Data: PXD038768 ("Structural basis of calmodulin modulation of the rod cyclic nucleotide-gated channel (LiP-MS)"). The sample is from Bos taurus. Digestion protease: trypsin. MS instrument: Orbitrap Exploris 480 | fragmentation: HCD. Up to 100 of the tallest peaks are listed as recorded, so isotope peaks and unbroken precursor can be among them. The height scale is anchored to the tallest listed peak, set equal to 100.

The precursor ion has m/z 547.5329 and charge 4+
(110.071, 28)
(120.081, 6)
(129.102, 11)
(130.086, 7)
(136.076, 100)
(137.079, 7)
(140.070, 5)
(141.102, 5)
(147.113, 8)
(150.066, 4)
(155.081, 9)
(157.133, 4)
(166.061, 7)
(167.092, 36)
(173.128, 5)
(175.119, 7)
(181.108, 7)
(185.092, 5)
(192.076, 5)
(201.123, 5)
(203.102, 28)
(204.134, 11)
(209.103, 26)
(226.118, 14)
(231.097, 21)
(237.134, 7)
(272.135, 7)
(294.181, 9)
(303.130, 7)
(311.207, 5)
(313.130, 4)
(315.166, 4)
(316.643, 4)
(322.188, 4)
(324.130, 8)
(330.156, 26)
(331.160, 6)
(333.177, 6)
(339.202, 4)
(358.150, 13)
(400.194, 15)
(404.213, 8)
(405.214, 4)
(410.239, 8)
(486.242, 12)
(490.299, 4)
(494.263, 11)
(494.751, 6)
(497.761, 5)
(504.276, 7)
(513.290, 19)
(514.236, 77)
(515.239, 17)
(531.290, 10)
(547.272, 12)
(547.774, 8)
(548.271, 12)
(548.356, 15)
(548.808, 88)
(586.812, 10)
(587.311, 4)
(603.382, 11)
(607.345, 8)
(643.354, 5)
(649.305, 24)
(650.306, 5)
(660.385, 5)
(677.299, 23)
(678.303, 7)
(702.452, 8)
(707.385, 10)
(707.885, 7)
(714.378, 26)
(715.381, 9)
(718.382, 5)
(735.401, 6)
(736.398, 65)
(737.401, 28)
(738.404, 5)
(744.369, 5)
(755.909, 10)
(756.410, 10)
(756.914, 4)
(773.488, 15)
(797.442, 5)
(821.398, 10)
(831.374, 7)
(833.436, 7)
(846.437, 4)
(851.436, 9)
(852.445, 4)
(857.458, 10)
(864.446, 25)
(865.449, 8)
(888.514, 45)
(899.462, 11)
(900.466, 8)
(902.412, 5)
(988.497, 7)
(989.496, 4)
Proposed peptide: RDQNYPGAIAIHHPNVAE[Carbamidomethyl]K
ID confidence: more likely than not
Interpreted peaks: immonium H 110.071, y1-H2O 129.102, y1-NH3 130.086, immonium Y 136.076, immonium Y M+1 137.079, y1 147.113, y2++ 167.092, int(PGA) 226.118, b2 272.135, y2-H2O 315.166, int(AIH) 322.188, y2 333.177, int(PGAI) 339.202, b3 400.194, y3 404.213, y3 M+1 405.214, int(PGAIA) 410.239, y8-NH3++ 486.242, y8++ 494.751, y14+++ 504.276, b4 514.236, b4 M+1 515.239, y10++ 586.812, y10++ M+1 587.311, y11++ 643.354, a5 649.305, a5 M+1 650.306, b5 677.299, b5 M+1 678.303, y13++ 707.385, y13++ M+1 707.885, y6 714.378, y6 M+1 715.381, y14++ 755.909, y14++ M+1 756.410, y14++ M+2 756.914, b7 831.374, y7 851.436, y7 M+1 852.445, b8 902.412, y8 988.497, y8 M+1 989.496